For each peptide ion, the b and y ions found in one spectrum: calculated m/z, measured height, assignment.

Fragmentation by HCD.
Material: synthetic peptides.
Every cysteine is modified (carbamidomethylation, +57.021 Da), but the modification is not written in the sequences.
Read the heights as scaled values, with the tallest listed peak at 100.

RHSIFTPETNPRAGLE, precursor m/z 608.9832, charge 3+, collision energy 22
m=148.060 h=22 <y1>
m=321.180 h=11 <b5(2+)>
m=321.682 h=11 <y6(2+)>
m=371.703 h=39 <b6(2+)>
m=381.199 h=3 <b3>
m=429.227 h=6 <y8(2+)>
m=484.751 h=25 <b8(2+)>
m=494.283 h=11 <b4>
m=535.275 h=17 <b9(2+)>
m=542.275 h=100 <y10(2+)>
m=592.296 h=25 <b10(2+)>
m=592.799 h=28 <y11(2+)>
m=641.352 h=19 <b5>
m=642.357 h=50 <y6>
m=742.399 h=53 <b6>
m=756.400 h=14 <y7>
m=782.903 h=6 <b14(2+)>
m=839.452 h=22 <b7>
m=857.448 h=17 <y8>
m=968.495 h=8 <b8>
m=986.490 h=6 <y9>
m=1083.543 h=25 <y10>

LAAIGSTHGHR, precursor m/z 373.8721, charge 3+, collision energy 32
m=175.119 h=26 <y1>
m=185.128 h=44 <b2>
m=253.633 h=18 <y4(2+)>
m=256.166 h=8 <b3>
m=304.157 h=11 <y5(2+)>
m=312.178 h=6 <y2>
m=347.673 h=8 <y6(2+)>
m=369.199 h=34 <y3>
m=376.183 h=41 <y7(2+)>
m=432.725 h=23 <y8(2+)>
m=468.244 h=10 <y9(2+)>
m=503.762 h=4 <y10(2+)>
m=506.258 h=27 <y4>
m=607.306 h=14 <y5>
m=694.338 h=16 <y6>
m=751.359 h=100 <y7>
m=864.443 h=10 <y8>

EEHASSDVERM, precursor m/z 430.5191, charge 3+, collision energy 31
m=150.058 h=4 <y1>
m=267.639 h=7 <y4(2+)>
m=306.159 h=21 <y2>
m=396.151 h=11 <b3>
m=435.202 h=100 <y3>
m=467.188 h=8 <b4>
m=534.270 h=43 <y4>
m=554.221 h=4 <b5>
m=641.253 h=2 <b6>
m=649.297 h=15 <y5>
m=736.329 h=4 <y6>
m=756.279 h=15 <b7>

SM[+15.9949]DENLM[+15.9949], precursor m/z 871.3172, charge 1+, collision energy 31
m=166.053 h=66 <y1>
m=235.075 h=100 <b2>
m=279.137 h=58 <y2>
m=350.102 h=77 <b3>
m=393.180 h=38 <y3>
m=479.144 h=53 <b4>
m=593.187 h=51 <b5>
m=637.250 h=12 <y5>
m=706.271 h=72 <b6>

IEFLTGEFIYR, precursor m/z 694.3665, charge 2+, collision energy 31
m=175.119 h=7 <y1>
m=243.134 h=85 <b2>
m=338.182 h=8 <y2>
m=390.202 h=36 <b3>
m=443.227 h=1 <y7(2+)>
m=451.266 h=5 <y3>
m=503.286 h=2 <b4>
m=598.335 h=15 <y4>
m=604.334 h=1 <b5>
m=727.377 h=8 <y5>
m=784.399 h=53 <y6>
m=885.446 h=100 <y7>
m=998.531 h=37 <y8>
m=1145.599 h=60 <y9>
m=1274.642 h=9 <y10>

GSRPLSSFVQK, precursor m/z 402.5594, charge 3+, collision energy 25
m=145.061 h=7 <b2>
m=147.113 h=25 <y1>
m=151.085 h=2 <b3(2+)>
m=187.624 h=5 <y3(2+)>
m=199.611 h=3 <b4(2+)>
m=256.153 h=17 <b5(2+)>
m=261.158 h=20 <y4(2+)>
m=275.171 h=38 <y2>
m=299.669 h=36 <b6(2+)>
m=301.162 h=47 <b3>
m=304.674 h=12 <y5(2+)>
m=343.185 h=5 <b7(2+)>
m=348.190 h=6 <y6(2+)>
m=374.240 h=100 <y3>
m=398.215 h=11 <b4>
m=416.719 h=5 <b8(2+)>
m=453.258 h=2 <y8(2+)>
m=511.299 h=100 <b5>
m=521.308 h=92 <y4>
m=530.283 h=5 <b10(2+)>
m=531.309 h=19 <y9(2+)>
m=574.825 h=10 <y10(2+)>
m=598.331 h=44 <b6>
m=608.340 h=89 <y5>
m=685.363 h=42 <b7>
m=695.372 h=56 <y6>
m=808.456 h=3 <y7>
m=832.431 h=12 <b8>
m=931.500 h=2 <b9>

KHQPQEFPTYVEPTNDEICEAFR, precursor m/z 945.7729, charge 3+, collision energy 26
m=175.119 h=10 <y1>
m=266.161 h=4 <b2>
m=322.187 h=5 <y2>
m=393.224 h=9 <y3>
m=394.220 h=15 <b3>
m=448.225 h=6 <b7(2+)>
m=496.751 h=4 <b8(2+)>
m=522.267 h=6 <y4>
m=547.275 h=15 <b9(2+)>
m=628.807 h=43 <b10(2+)>
m=676.301 h=100 <y11(2+)>
m=678.341 h=40 <b11(2+)>
m=682.298 h=20 <y5>
m=740.822 h=7 <y12(2+)>
m=742.862 h=57 <b12(2+)>
m=748.374 h=5 <b6>
m=791.388 h=7 <b13(2+)>
m=795.382 h=16 <y6>
m=895.442 h=27 <b7>
m=970.938 h=6 <y16(2+)>
m=1039.451 h=7 <y8>
m=1093.542 h=8 <b9>
m=1153.494 h=10 <y9>
m=1254.542 h=7 <y10>
m=1256.606 h=7 <b10>
m=1351.595 h=45 <y11>
m=1355.674 h=6 <b11>
m=1480.637 h=7 <y12>
m=1484.717 h=10 <b12>

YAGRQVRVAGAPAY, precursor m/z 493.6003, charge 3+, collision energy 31
m=182.081 h=62 <y1>
m=253.118 h=1 <y2>
m=350.171 h=5 <y3>
m=529.796 h=8 <b10(2+)>
m=565.315 h=100 <b11(2+)>
m=613.841 h=11 <b12(2+)>
m=649.360 h=90 <b13(2+)>

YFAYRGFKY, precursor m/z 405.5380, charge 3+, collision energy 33
m=182.081 h=100 <y1>
m=310.176 h=30 <y2>
m=311.139 h=10 <b2>
m=335.687 h=5 <y5(2+)>
m=382.176 h=2 <b3>
m=417.219 h=15 <y6(2+)>
m=452.737 h=59 <y7(2+)>
m=457.245 h=1 <y3>
m=514.266 h=5 <y4>
m=517.266 h=10 <b8(2+)>
m=526.272 h=30 <y8(2+)>
m=670.367 h=16 <y5>
m=833.430 h=35 <y6>
m=904.468 h=31 <y7>